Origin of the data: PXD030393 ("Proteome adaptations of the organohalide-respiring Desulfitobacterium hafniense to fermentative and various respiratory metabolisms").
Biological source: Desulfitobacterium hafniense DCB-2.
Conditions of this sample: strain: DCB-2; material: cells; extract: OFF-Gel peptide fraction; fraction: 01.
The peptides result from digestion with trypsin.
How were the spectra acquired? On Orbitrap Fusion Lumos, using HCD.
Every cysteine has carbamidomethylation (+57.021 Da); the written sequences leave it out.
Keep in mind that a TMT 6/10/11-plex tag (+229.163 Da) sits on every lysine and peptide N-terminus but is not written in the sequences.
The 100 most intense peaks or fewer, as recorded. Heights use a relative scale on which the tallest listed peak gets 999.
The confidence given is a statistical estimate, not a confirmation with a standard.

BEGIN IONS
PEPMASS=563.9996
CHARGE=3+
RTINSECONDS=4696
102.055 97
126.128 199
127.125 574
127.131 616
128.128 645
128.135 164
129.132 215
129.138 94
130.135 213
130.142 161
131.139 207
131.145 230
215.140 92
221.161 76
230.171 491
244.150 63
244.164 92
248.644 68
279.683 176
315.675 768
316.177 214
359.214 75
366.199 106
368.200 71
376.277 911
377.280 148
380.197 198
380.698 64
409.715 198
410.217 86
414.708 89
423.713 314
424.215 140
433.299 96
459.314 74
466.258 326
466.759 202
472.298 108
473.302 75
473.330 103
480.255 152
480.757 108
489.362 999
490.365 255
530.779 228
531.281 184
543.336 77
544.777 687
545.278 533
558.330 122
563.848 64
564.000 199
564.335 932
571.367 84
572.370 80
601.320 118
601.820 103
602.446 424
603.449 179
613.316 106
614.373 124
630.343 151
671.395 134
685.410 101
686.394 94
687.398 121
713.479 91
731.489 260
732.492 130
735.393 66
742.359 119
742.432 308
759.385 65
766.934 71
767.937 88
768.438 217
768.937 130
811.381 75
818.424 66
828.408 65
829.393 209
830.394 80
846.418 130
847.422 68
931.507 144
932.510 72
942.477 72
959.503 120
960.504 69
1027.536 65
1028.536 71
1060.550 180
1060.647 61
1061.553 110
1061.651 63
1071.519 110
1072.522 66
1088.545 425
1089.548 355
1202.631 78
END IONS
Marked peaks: y(1) +K (376.277), y(2) +L (489.362), y(3) +I (602.446), y(4) +E (731.489), y(7) +ESL (1060.647), b(3) +RED (630.343), b(3)^2 (315.675), b(4) +E (759.385), b(4)^2 (380.197), b(5) +S (846.418), b(5)^2 (423.713), b(6) +L (959.503), b(6)^2 (480.255), b(7) +E (1088.545), b(7)^2 (544.777), b(8)^2 +I (601.320), y(4)-H2O (713.479), b(3)-NH3 (613.316), b(4)-NH3 (742.359), b(5)-H2O (828.408), b(5)-NH3 (829.393), b(5)-H2O^2 (414.708), b(6)-NH3 (942.477), b(7)-NH3 (1071.519), a(5) (818.424), a(6) (931.507), a(7) (1060.550), prec^3 (564.000), E immonium (102.055), intact tag (230.171), reporter (126.128), reporter (127.125), reporter (127.131), reporter (128.128), reporter (128.135), reporter (129.132), reporter (129.138), reporter (130.135), reporter (130.142), reporter (131.139), reporter (131.145), b(3)^2 M+1 (316.177), y(1) M+1 (377.280), b(4)^2 M+1 (380.698), b(5)^2 M+1 (424.215), b(6)^2 M+1 (480.757), y(2) M+1 (490.365), b(7)^2 M+1 (545.278), b(8)^2 M+1 (601.820), y(3) M+1 (603.449), y(4) M+1 (732.492), b(5)-NH3 M+1 (830.394), b(5) M+1 (847.422), a(6) M+1 (932.510), b(6) M+1 (960.504), a(7) M+1 (1061.553), y(7) M+1 (1061.651), b(7)-NH3 M+1 (1072.522), b(7) M+1 (1089.548)
Top candidate: REDESLEILK
Assignment confidence: 0.99
Alternative assignments: none found
Modifications: only the fixed ones; Chemical formula: C68[13C]8H130N16[15N]2O24; Precursor error: +3.3 ppm; Intensity explained: 71%; Measured neutral mass: 1688.977 Da; Termini: one end was not made by the enzyme; Order not shown by the fragments: R1-D3